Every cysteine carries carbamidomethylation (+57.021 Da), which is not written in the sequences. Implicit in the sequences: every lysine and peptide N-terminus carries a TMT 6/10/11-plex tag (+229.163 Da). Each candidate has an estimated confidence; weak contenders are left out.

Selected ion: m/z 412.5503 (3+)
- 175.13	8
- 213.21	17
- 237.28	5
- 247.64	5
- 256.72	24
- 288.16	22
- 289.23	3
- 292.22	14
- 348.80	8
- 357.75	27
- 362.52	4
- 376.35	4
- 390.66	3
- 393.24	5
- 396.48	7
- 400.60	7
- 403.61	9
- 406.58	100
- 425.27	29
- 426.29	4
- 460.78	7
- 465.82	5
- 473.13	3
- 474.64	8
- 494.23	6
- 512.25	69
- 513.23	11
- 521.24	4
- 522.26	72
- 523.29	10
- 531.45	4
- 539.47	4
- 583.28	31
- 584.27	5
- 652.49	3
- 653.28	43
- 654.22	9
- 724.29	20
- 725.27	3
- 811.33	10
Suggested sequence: YEMASHLR
Confidence in the match: 99%
Modifications: only the fixed ones; Formula: C51[13C]4H87N14[15N]O15S; Mass error: -3.3 ppm; Bonds covered: 7 of 7; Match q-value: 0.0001; From protein: Profilin-1 (Pfn1, P62963); Position in protein: 129-136; Observed mass: 1234.629 Da; Stretches of unproven order: none
Explained peaks: 175.13 is y1, 213.21 is y3^2, 247.64 is y4-H2O^2, 256.72 is y4^2, 288.16 is y2, 292.22 is y5^2, 348.80 is y6-H2O^2, 357.75 is y6^2, 393.24 is b1, 425.27 is y3, 426.29 is y3 iso1, 465.82 is b6-H2O^2, 474.64 is b6^2, 512.25 is y4, 513.23 is y4 iso1, 522.26 is b2, 523.29 is b2 iso1, 531.45 is b7^2, 583.28 is y5, 584.27 is y5 iso1, 653.28 is b3, 654.22 is b3 iso1, 724.29 is b4, 725.27 is b4 iso1, 811.33 is b5

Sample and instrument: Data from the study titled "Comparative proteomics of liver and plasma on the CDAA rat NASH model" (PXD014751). This one is from Rattus norvegicus. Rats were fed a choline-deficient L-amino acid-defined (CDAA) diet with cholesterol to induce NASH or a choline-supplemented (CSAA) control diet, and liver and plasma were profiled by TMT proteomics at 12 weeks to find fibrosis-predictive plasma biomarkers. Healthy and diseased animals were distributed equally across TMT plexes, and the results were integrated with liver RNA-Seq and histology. Sample conditions: strain: Han Wistar (RjHan:WI); time: 12 weeks on diet; diet: CDAA and CSAA animals mixed in one TMT plex. Digestion: trypsin. Recorded with CID fragmentation (instrument: Orbitrap Fusion Lumos). MS2 resolution: low (0.5 m/z tolerance).